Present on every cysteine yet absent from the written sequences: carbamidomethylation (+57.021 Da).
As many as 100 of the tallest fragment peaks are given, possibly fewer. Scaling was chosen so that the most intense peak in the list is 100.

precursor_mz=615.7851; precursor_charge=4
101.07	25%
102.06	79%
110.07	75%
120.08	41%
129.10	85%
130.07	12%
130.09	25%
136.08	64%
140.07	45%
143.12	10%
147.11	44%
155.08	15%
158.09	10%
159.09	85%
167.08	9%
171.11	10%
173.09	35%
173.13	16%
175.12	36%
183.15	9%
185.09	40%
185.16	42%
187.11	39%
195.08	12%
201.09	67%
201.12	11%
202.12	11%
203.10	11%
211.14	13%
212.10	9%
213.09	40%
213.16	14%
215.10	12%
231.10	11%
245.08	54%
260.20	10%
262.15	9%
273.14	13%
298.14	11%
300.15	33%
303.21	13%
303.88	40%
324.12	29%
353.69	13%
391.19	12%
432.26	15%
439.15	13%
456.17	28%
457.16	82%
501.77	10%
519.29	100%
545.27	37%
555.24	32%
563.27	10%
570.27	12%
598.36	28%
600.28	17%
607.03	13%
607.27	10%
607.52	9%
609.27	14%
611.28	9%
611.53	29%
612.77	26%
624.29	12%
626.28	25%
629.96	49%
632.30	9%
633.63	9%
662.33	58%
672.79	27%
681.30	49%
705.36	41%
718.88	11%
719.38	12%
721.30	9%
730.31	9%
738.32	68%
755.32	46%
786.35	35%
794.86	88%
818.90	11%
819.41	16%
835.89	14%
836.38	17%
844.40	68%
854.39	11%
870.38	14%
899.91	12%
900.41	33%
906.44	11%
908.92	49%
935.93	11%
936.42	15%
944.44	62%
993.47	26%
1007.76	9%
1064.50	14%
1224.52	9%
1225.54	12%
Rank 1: QTEDVAEVLNHCASSNWSERK [0.99]
Molecular formula: C101H158N32O38S
Theoretical neutral mass: 2459.1136 Da
Error: -0.9 ppm
Bonds covered: 16 of 20
Taxon: Homo sapiens
Precursor neutral mass: 2459.111 Da
Residues the ladder does not order: Q1-V5
Fragment ions: y4 at 519.29 | y13 2+ at 794.86 | immonium W at 159.09 | y1-H2O at 129.10 | b4-NH3 at 457.16 | immonium E at 102.06 | immonium H at 110.07 | y12 2+ at 738.32 | y14 2+ at 844.40 | internal-AE at 201.09 | y16 2+ at 944.44 | internal-ED at 245.08 | y15 2+ at 908.92 | y11 2+ at 681.30 | y16 3+ at 629.96 | b7-H2O at 755.32 | y1 at 147.11 | internal-VL-CO at 185.16 | y5 at 705.36 | b2-NH3 at 213.09 | internal-DV-CO at 187.11 | internal-AE-CO at 173.09 | y13-NH3 2+ at 786.35 | internal-VAE at 300.15 | y15-NH3 2+ at 900.41 | b5-H2O at 555.24 | parent-NH3 4+ at 611.53 | b4-H2O at 456.17 | y11-NH3 2+ at 672.79 | y8 at 993.47 | y10 2+ at 612.77 | y1-NH3 at 130.09 | b6-H2O at 626.28 | a1 at 101.07 | y6 at 819.41 | y3 at 432.26 | y16-NH3 2+ 13C at 936.42 | y9 at 1064.50 | y14-NH3 2+ at 835.89 | internal-VL at 213.16 | y2 at 303.21 | internal-DV at 215.10 | y15-H2O 2+ at 899.91 | b8-H2O at 854.39 | internal-TE-CO at 203.10 | internal-TE at 231.10 | a2 at 202.12 | y16-NH3 2+ at 935.93 | y7 at 906.44 | internal-VA at 171.11 | y14 3+ at 563.27 | internal-VA-CO at 143.12 | b2-H2O at 212.10 | parent-H2O 4+ at 611.28

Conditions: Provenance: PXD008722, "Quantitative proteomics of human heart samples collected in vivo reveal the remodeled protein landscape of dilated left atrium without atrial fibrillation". The sample material stems from Homo sapiens. Sample details: material: right atrium biopsy; clinical group: mitral valve regurgitation; fraction: 8. Proteins were digested with trypsin. Measured on Q Exactive (HCD).